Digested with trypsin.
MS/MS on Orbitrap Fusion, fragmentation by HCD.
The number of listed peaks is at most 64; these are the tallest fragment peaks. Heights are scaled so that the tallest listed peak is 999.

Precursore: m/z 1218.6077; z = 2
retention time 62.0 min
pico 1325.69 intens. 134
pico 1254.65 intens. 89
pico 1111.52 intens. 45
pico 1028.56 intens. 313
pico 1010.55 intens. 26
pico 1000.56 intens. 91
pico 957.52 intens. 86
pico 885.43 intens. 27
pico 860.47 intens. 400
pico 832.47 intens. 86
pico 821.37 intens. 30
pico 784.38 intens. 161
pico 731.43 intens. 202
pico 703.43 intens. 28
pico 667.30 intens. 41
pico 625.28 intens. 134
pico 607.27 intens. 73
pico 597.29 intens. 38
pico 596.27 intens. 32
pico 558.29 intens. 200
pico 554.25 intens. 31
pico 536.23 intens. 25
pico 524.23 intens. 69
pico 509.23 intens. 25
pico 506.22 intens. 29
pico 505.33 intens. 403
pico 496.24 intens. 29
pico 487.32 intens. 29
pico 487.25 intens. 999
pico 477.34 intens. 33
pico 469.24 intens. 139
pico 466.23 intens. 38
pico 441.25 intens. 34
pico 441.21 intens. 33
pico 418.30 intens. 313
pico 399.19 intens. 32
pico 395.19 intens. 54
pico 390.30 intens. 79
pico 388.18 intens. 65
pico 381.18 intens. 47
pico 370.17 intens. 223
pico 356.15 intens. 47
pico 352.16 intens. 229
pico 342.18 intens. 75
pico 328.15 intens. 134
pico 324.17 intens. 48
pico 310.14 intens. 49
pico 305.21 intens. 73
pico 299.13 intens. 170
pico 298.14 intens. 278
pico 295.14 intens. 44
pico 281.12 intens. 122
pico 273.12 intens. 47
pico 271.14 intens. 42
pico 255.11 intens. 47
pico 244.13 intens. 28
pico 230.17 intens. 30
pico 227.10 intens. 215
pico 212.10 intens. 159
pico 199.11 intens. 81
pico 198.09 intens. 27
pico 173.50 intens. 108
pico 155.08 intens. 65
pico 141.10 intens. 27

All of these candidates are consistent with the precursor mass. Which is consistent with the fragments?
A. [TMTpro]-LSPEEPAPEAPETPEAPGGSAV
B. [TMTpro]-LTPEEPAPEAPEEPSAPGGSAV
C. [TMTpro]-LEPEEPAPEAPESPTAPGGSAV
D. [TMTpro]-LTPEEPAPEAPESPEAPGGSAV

A fits best. Matches (b and y ions) = 13 for A, 3 for B, 3 for C and 4 for D.

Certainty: 99%
Fragment annotation:
y6 487.25
y7 +A 558.29
y9 +PE 784.38
y10 +T 885.43
y12 +PE 1111.52
b1 +[TMTpro]-L 418.30
b2 +S 505.33
b4 +PE 731.43
b5 +E 860.47
b6 +P 957.52
b7 +A 1028.56
b9 +PE 1254.65
b10 +A 1325.69
y6-H2O 469.24
b2-H2O 487.32
b7-H2O 1010.55
a1 390.30
a2 477.34
a4 703.43
a5 832.47
a7 1000.56
internal PG 155.08
internal TP 199.11
internal PGG 212.10
internal PE 227.10
internal GGSA 273.12
internal EPA 298.14
internal PGGS 299.13
internal PET-H2O 310.14
internal PET 328.15
internal PEE 356.15
internal PGGSA 370.17
internal EPAP 395.19
internal APET 399.19
internal PAPEA 466.23
internal PEAPGG 509.23
internal PEEPA 524.23
internal PETPE 554.25
internal PEAPET 625.28
whole tag 305.21